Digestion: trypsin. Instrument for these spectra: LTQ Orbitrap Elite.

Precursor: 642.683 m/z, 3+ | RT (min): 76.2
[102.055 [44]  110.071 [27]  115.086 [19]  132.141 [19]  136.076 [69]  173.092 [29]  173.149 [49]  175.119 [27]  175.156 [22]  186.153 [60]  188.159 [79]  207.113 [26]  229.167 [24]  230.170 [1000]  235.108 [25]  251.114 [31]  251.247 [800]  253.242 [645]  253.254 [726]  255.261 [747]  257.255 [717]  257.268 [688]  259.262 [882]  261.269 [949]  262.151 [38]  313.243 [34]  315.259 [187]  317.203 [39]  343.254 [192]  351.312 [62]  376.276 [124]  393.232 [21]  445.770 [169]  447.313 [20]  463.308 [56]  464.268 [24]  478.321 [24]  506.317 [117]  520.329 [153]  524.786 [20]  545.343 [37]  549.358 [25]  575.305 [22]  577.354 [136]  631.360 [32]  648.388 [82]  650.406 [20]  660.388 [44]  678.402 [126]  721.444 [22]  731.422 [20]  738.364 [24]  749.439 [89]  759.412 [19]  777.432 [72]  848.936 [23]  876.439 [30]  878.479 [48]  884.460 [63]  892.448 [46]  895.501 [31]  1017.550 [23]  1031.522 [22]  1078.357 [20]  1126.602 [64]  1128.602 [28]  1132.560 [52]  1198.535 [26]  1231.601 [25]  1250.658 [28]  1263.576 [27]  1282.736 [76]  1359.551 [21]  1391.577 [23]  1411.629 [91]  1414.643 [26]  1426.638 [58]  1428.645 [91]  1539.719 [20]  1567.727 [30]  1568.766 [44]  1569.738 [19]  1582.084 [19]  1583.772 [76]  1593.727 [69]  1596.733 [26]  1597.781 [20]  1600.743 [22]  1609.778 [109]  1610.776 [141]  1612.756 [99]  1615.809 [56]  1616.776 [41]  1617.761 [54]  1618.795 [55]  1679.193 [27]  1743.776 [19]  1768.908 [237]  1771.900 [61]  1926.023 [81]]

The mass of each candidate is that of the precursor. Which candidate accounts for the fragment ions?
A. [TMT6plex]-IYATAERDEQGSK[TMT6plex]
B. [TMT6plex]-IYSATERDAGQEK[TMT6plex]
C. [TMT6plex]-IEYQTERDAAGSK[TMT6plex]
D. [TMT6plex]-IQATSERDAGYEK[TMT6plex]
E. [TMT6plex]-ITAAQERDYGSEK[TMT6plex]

(A)

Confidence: confident, 99%
Peaks accounted for: 102.055 (imm. E), 136.076 (imm. Y), 230.170 (whole tag), 315.259 (a1), 343.254 (b1), 376.276 (y1), 463.308 (y2), 478.321 (a2), 506.317 (b2), 520.329 (y3), 524.786 (y7++), 549.358 (a3), 575.305 (b8++), 577.354 (b3), 631.360 (y4-NH3), 648.388 (y4), 650.406 (a4), 660.388 (b4-H2O), 678.402 (b4), 721.444 (a5), 731.422 (b5-H2O), 749.439 (b5), 759.412 (y5-H2O), 777.432 (y5), 878.479 (b6), 892.448 (y6), 1017.550 (b7-NH3), 1031.522 (y7-NH3), 1231.601 (y9-NH3), 1583.772 (y12), 1926.023 (p)